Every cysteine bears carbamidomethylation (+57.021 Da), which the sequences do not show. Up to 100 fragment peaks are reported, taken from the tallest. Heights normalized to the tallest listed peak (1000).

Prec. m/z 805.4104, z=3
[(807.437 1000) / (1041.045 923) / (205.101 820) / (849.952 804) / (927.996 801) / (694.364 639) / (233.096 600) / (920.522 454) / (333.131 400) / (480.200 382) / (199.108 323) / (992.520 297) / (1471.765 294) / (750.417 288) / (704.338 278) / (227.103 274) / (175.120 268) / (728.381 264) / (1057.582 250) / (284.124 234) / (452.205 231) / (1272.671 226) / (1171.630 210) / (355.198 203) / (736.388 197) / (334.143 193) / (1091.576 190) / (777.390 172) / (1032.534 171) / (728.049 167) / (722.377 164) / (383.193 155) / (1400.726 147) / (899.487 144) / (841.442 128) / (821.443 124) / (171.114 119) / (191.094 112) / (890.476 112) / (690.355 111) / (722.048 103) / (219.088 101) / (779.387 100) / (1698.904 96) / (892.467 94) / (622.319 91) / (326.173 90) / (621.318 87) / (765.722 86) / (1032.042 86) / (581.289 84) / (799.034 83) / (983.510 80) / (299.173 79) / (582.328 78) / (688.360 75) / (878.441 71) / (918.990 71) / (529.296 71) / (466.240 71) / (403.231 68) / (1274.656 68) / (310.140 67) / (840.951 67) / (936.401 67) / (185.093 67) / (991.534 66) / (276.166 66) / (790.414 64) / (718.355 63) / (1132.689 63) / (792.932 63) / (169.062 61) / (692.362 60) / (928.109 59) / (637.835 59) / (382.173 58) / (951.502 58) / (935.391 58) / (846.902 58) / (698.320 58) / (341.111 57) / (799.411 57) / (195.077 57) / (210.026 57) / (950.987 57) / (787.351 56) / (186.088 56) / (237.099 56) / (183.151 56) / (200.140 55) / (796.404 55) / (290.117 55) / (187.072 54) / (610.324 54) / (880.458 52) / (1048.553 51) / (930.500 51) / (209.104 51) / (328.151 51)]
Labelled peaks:
y(1)+ +R: 175.120
y(2)+ +T: 276.166
y(6)+: 750.417
y(7)+ +G: 807.437
y(8)+ +L: 920.522
y(9)+ +H: 1057.582
y(9)++: 529.296
y(10)+ +N: 1171.630
y(11)+ +T: 1272.671
y(12)+ +Q: 1400.726
y(13)+ +A: 1471.765
y(13)++: 736.388
y(14)++ +I: 792.932
y(15)++ +G: 821.443
y(16)+ +G: 1698.904
y(16)++: 849.952
y(17)++ +V: 899.487
y(18)++ +G: 927.996
y(19)++ +E: 992.520
y(20)++ +P: 1041.045
y(20)+++: 694.364
y(21)++ +T: 1091.576
y(21)+++: 728.049
b(2)+ +TM: 233.096
b(3)+ +T: 334.143
y(7)-NH3+: 790.414
y(12)-NH3++: 692.362
y(16)-H2O++: 840.951
y(16)-NH3++: 841.442
y(17)-H2O++: 890.476
y(18)-H2O++: 918.990
y(19)-H2O++: 983.510
y(20)-H2O++: 1032.042
y(20)-NH3++: 1032.534
b(7)-H2O+: 698.320
a(2)+: 205.101
parent-H2O+++: 799.411
internal EG-H2O: 169.062
internal GI: 171.114
internal EG: 187.072
internal TP: 199.108
internal PE: 227.103
internal PEG: 284.124
internal GGIA: 299.173
internal TPE-H2O: 310.140
internal TPE: 328.151
internal PEGV: 383.193
internal TNHL: 466.240
y(21)+++ isotope: 728.381
Ranked matches:
* TMTPEGVGGIAQTNHLGPYTLTR [99%]
Modified residues: none
Monoisotopic mass: 2413.2060 Da
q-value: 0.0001
Source protein: Uncharacterized protein (CHLRE_16g685400v5, A8ISA5)
Location: 104-126
Taxon: Chlamydomonas reinhardtii
Order not fixed by the main ion series: T1-M2, P18-L21

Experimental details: organism=Chlamydomonas reinhardtii. Peptides were produced with trypsin as the protease. Note that the instrument was Orbitrap Exploris 480.